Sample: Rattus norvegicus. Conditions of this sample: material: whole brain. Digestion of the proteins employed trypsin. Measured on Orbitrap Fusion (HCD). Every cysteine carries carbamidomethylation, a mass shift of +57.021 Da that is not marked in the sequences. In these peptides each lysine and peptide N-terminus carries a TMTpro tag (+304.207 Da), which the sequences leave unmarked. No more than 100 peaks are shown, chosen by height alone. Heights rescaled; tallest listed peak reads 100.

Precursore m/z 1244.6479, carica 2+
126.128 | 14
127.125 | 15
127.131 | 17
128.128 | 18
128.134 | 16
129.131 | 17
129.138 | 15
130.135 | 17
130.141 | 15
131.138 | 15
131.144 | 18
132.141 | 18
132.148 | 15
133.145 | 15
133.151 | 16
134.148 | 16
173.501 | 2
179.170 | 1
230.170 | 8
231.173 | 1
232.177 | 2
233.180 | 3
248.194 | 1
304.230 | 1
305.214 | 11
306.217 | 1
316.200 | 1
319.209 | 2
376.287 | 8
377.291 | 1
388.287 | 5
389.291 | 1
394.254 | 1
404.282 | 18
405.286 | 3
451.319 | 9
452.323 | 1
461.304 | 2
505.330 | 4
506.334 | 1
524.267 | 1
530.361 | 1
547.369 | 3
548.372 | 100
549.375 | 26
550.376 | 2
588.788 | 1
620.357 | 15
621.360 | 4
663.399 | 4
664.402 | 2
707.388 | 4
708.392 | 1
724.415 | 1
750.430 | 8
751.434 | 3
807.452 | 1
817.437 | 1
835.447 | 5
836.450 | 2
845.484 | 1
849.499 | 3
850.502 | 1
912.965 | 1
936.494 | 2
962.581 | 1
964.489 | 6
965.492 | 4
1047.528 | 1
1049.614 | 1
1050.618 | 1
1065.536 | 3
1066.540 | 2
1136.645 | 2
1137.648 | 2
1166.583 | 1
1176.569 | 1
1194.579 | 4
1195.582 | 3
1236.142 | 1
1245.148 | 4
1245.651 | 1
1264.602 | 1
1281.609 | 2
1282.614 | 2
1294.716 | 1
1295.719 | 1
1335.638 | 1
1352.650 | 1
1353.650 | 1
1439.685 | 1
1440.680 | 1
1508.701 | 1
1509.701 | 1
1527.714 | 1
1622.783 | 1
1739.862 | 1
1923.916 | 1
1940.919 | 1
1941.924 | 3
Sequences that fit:
1. VTDSQETESASSLVSDPK	99%
Calculated monoisotopic mass: 2487.2837 Da
Matched intensity: 91%
Backbone bonds with an ion: 17 of 17
Species: Rattus norvegicus
Measured neutral mass: 2487.281 Da
Residues the ladder does not order: none
Ions assigned: 126.13 [tag reporter]; 127.13 [tag reporter]; 127.13 [tag reporter]; 128.13 [tag reporter]; 128.13 [tag reporter]; 129.13 [tag reporter]; 129.14 [tag reporter]; 130.14 [tag reporter]; 130.14 [tag reporter]; 131.14 [tag reporter]; 131.14 [tag reporter]; 132.14 [tag reporter]; 132.15 [tag reporter]; 133.15 [tag reporter]; 133.15 [tag reporter]; 134.15 [tag reporter]; 305.21 [intact tag]; 306.22 [intact tag 13C]; 376.29 [a1]; 377.29 [a1 13C]; 404.28 [b1]; 405.29 [b1 13C]; 451.32 [y1]; 452.32 [y1 13C]; 505.33 [b2]; 506.33 [b2 13C]; 530.36 [y2-H2O]; 548.37 [y2]; 549.38 [y2 13C]; 550.38 [y2 13C2]; 620.36 [b3]; 621.36 [b3 13C]; 663.40 [y3]; 664.40 [y3 13C]; 707.39 [b4]; 708.39 [b4 13C]; 750.43 [y4]; 751.43 [y4 13C]; 807.45 [a5]; 817.44 [b5-H2O]; 835.45 [b5]; 836.45 [b5 13C]; 849.50 [y5]; 850.50 [y5 13C]; 936.49 [a6]; 962.58 [y6]; 964.49 [b6]; 965.49 [b6 13C]; 1047.53 [b7-H2O]; 1049.61 [y7]; 1050.62 [y7 13C]; 1065.54 [b7]; 1066.54 [b7 13C]; 1136.65 [y8]; 1137.65 [y8 13C]; 1166.58 [a8]; 1176.57 [b8-H2O]; 1194.58 [b8]; 1195.58 [b8 13C]; 1236.14 [precursor-NH3^2]; 1281.61 [b9]; 1282.61 [b9 13C]; 1294.72 [y10]; 1295.72 [y10 13C]; 1352.65 [b10]; 1353.65 [b10 13C]; 1439.69 [b11]; 1440.68 [b11 13C]; 1508.70 [b12-H2O]; 1622.78 [b13-NH3]; 1940.92 [b16]